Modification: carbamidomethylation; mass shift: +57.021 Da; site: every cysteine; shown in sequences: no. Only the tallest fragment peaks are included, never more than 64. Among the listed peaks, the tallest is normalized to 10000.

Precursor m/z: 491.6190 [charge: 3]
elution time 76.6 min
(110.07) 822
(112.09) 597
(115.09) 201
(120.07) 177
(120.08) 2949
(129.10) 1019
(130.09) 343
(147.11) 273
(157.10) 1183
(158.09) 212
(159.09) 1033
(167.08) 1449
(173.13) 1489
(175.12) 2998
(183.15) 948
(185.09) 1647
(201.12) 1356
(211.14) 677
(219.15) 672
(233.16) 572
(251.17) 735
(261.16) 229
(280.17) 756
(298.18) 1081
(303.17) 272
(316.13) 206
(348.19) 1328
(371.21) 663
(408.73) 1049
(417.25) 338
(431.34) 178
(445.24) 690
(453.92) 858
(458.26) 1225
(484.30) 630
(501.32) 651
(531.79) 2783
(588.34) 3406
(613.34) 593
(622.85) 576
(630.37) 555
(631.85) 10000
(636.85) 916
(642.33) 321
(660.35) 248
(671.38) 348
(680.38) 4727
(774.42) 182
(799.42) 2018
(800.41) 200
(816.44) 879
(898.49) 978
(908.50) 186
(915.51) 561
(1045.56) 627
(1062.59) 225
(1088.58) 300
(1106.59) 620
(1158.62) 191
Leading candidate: LPSLFVWEIGRR, probability 99%
Chemical formula: C70H109N19O16
Share of listed intensity explained: 88%
Bond coverage: 9 of 11
Order not shown by the fragments: I9-R11
Fragment annotation: 175.12 -> y1, 501.32 -> y4, 251.17 -> y4²⁺, 630.37 -> y5, 816.44 -> y6, 408.73 -> y6²⁺, 915.51 -> y7, 458.26 -> y7²⁺, 1062.59 -> y8, 531.79 -> y8²⁺, 588.34 -> y9²⁺, 631.85 -> y10²⁺, 680.38 -> y11²⁺, 453.92 -> y11³⁺, 211.14 -> b2, 298.18 -> b3, 158.09 -> y1-NH3, 371.21 -> y3-NH3, 484.30 -> y4-NH3, 613.34 -> y5-NH3, 799.42 -> y6-NH3, 898.49 -> y7-NH3, 1045.56 -> y8-NH3, 622.85 -> y10-H2O²⁺, 671.38 -> y11-H2O²⁺, 280.17 -> b3-H2O, 183.15 -> a2, 157.10 -> internal PS-CO, 167.08 -> internal PS-H2O, 173.13 -> internal SL-CO, 185.09 -> internal PS, 201.12 -> internal SL, 233.16 -> internal LF-CO, 261.16 -> internal LF, 316.13 -> internal WE, 348.19 -> internal SLF, 445.24 -> internal PSLF, 112.09 -> imm. R-NH3, 120.08 -> imm. F, 159.09 -> imm. W

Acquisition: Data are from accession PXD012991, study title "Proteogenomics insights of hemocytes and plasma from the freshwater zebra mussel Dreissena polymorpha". organism=Dreissena polymorpha. The proteins underwent trypsin digestion. The peptides were measured on Q Exactive.